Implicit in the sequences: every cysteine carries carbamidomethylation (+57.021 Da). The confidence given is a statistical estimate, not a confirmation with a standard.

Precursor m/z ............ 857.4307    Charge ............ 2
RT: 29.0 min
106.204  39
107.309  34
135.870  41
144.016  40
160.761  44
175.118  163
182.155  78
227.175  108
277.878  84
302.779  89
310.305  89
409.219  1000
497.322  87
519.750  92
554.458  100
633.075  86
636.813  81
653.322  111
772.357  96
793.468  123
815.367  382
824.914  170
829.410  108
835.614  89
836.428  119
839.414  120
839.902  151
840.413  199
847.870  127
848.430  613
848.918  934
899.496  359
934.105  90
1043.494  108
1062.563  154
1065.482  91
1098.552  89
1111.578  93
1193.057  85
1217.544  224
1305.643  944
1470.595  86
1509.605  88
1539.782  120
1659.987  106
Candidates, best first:
- LLNRSSVEYQDFSR (99%)
PTMs: none
Calculated mass: 1712.8482 Da
Intensity explained: 63%
Bond coverage: 7 of 13
Fragment assignments: y1 175.118, b2 227.175, y3 409.219, b4 497.322, b11^2 653.322, y6 815.367, prec-18^2 848.430, prec-17^2 848.918, b8 899.496, y8 1043.494, b9 1062.563, y10 1217.544, b11 1305.643

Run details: Sample details: run type: standard. Fragmentation was carried out by HCD. The peptides are synthetic standards.